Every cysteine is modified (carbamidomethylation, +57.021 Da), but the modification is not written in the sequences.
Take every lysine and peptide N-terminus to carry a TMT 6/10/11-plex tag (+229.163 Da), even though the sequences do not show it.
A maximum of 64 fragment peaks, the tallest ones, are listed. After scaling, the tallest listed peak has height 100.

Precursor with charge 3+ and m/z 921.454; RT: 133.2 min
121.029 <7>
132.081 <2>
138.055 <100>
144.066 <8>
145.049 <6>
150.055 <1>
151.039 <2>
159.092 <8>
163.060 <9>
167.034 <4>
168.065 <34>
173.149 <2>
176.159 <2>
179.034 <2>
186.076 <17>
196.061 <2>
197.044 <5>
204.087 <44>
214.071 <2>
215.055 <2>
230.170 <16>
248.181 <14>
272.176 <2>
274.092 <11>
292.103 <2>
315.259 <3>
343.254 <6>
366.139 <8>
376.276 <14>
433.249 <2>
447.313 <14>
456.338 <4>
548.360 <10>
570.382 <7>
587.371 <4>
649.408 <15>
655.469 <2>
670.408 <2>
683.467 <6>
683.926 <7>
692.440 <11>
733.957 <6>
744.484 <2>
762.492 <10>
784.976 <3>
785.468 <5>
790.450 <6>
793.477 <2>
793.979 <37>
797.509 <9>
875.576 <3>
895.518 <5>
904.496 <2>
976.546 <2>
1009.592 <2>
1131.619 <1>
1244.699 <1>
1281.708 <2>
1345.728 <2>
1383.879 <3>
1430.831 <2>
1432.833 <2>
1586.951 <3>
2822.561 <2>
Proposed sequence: LLNINPNK with an N-glycan of about 1378 Da, composition not settled 90%
Measured neutral mass: 2761.340 Da
Assigned peaks: HexNAc fragment (138.055), HexNAc fragment (144.066), HexNAc-2H2O (168.065), HexNAc-H2O (186.076), HexNAc (204.087), cleaved tag (230.170), a1 (315.259), b1 (343.254), HexHexNAc (366.139), y1 (376.276), b2 (456.338), b3 (570.382), y3 (587.371), a4 (655.469), b4 (683.467), Y0++ (692.440), Y1++ (793.979), b5 (797.509), Y2++ (895.518), Y3++ (976.546), Y0 (1383.879), Y1 (1586.951)

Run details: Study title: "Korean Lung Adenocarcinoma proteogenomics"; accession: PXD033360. Derived from Homo sapiens. The peptides result from digestion with trypsin. Mass spectrometer Q Exactive, fragmentation HCD.